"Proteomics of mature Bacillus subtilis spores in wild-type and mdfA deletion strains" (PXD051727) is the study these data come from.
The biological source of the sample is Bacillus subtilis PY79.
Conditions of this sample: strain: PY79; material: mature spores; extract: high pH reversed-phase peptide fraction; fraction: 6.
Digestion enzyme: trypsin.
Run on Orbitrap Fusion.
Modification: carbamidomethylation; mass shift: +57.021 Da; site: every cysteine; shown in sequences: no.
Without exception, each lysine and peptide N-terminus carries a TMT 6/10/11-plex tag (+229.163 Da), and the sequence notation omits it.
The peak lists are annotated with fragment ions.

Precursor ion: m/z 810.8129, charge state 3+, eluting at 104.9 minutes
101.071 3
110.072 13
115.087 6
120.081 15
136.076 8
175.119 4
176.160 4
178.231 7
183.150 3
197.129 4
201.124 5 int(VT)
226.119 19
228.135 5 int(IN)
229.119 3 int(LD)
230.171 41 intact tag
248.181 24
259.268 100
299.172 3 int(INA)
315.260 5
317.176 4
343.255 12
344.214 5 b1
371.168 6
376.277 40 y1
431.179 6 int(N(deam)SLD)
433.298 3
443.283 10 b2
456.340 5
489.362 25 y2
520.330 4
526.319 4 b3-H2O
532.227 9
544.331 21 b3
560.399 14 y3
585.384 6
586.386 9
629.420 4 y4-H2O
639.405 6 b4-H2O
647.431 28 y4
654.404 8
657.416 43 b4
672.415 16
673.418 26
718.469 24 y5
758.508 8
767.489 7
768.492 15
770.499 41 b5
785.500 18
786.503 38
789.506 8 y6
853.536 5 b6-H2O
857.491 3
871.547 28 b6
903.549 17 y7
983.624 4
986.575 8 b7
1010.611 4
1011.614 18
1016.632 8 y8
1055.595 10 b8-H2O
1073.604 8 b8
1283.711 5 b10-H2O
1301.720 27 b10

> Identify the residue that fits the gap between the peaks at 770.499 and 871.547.
The interval measures 101.048 and matches threonine (T), residue mass 101.048.

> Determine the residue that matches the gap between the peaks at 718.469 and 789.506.
The separation is 71.037, consistent with alanine (A) at residue mass 71.037.

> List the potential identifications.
{"NVTILTN(deam)SLDIINAASALK": 0.99}

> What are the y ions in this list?
y1, y2, y3, y4, y5, y6, y7 and y8.

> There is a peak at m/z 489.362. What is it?
The peak at m/z 489.362 comes from y2, that is, the last 2 residues (LK), charge 1+.

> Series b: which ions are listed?
b1, b2, b3, b4, b5, b6, b7, b8 and b10.

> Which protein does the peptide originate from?
HTH-type transcriptional regulator IolR (iolR, P46337), residues 114 to 132.